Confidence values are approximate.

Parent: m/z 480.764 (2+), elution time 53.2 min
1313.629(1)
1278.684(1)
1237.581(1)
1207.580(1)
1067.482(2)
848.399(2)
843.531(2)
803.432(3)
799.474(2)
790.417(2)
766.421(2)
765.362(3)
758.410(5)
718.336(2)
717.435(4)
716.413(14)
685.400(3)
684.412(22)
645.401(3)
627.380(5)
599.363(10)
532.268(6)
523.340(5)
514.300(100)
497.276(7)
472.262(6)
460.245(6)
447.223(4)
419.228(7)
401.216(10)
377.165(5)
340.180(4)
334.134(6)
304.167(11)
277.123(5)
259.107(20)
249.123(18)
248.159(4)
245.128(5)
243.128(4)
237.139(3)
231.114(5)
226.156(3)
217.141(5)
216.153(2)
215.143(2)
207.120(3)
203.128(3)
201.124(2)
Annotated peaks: 304.167 = y(2) +ER, 514.300 = y(4) +PI, 627.380 = y(5) +I, 684.412 = y(6) +G, 277.123 = b(2) +EF, 334.134 = b(3) +G, 447.223 = b(4) +I, 497.276 = y(4)-17, 259.107 = b(2)-18, 249.123 = a(2), 419.228 = a(4)
Suggested sequence: EFGIPIER
Assignment confidence: highly likely
PTMs: none; Chemical formula: C44H69N11O13; Intensity explained: 58%; Observed mass: 959.513 Da

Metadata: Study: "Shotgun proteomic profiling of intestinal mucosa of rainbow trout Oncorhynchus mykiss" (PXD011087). Sample organism: Oncorhynchus mykiss. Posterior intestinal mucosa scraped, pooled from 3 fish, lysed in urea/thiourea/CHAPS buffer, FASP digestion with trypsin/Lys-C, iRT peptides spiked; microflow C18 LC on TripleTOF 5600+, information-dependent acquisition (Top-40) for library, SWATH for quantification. Sample conditions: material: posterior intestinal mucosa; treatment: Yersinia ruckeri biotype 2 (A7959-11) bath exposure; time: 3 days post exposure; extract: FASP tryptic digest. Peptides were generated by digestion with trypsin. The instrument was TripleTOF 5600.